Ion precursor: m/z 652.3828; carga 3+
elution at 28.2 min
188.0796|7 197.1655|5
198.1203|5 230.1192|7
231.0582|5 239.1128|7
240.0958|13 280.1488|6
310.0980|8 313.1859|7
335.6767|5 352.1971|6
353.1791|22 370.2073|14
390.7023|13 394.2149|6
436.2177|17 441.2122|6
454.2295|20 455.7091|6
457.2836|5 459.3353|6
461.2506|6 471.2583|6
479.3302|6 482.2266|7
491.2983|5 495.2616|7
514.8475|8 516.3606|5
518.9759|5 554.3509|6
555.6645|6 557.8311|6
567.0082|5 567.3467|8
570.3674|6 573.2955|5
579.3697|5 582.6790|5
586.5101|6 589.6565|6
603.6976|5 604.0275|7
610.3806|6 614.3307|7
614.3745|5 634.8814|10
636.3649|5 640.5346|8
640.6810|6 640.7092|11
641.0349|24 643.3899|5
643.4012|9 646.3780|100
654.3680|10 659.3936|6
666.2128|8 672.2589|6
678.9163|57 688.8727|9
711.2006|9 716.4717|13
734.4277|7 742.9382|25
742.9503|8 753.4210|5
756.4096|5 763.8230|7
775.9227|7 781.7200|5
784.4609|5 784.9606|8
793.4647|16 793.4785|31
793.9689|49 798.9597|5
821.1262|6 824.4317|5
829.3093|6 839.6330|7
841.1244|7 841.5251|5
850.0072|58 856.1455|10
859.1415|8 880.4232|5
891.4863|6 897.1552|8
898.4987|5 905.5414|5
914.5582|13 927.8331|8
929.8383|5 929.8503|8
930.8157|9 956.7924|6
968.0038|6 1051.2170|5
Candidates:
  QQLTQAQEALKSLGALKK (prob. 99%)
Mods: none; Molecular formula: C85H151N25O27; Theoretical neutral mass: 1954.1211 Da; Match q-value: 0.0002; From protein: Transducin beta-like protein 2 (Tbl2, Q9R099); Protein positions: 425-442; Measured neutral mass: 1954.127 Da; Order not shown by the fragments: L10-K11, S12-L13, A15-K18
Peak identities: y4 = 459.3353, y5 +G = 516.3606, y7 +SL = 716.4717, y9(2+) +LK = 479.3302, y10(2+) +A = 514.8475, y11(2+) +E = 579.3697, y12(2+) +Q = 643.3899, y13(2+) +A = 678.9163, y14(2+) +Q = 742.9382, y15(2+) +T = 793.4647, y16(2+) +L = 850.0072, y16(3+) = 567.0082, b3 +QQL = 370.2073, b4 +T = 471.2583, y11-18(2+) = 570.3674, y12-17(2+) = 634.8814, y14-17(2+) = 734.4277, y15-18(2+) = 784.4609, y15-17(2+) = 784.9606, y17-17(2+) = 905.5414, b2-18 = 239.1128, b2-17 = 240.0958, b3-18 = 352.1971, b3-17 = 353.1791, b4-17 = 454.2295, b15-17(2+) = 775.9227, precursor-18(3+) = 646.3780, y16(3+)+i = 567.3467

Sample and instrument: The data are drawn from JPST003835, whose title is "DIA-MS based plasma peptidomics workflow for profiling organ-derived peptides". The sample was sourced from Mus musculus. Sample conditions: material: cerebellum; extract: endogenous peptide extract. Take into account that no protease digestion was applied to these peptides. The mass spectrometer was timsTOF HT.